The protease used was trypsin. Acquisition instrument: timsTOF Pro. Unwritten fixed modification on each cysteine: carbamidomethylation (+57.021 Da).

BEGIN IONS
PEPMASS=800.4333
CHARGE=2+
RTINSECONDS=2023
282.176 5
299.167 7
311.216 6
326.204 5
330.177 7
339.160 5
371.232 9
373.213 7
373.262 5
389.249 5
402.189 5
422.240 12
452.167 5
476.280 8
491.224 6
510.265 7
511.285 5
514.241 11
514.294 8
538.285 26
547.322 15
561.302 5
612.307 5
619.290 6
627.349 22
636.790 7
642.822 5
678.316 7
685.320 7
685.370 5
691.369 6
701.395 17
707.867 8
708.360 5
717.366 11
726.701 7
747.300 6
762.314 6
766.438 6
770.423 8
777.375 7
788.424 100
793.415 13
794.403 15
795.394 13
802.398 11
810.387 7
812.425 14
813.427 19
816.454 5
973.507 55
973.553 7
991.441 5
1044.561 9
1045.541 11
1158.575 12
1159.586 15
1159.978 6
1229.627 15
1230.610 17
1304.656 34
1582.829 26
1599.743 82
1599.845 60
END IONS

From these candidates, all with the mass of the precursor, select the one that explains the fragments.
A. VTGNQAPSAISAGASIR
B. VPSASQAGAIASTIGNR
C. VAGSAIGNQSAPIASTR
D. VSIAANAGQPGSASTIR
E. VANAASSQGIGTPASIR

D, peptide VSIAANAGQPGSASTIR. b and y ions matched in the spectrum: 0 for A, 0 for B, 2 for C, 12 for D and 1 for E.

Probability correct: 0.90
Assigned peaks: b_3-H2O 282.18, b_4 371.23, y_3 389.25, y_4 476.28, y_5 547.32, b_7 627.35, y_7 691.37, y_8-H2O 770.42, y_8 788.42, b_9-H2O 794.40, b_9-NH3 795.39, b_9 812.43, y_10 973.51, y_11 1044.56, y_12 1158.58, y_12 isotope 1159.59, y_13 1229.63, parent 1599.85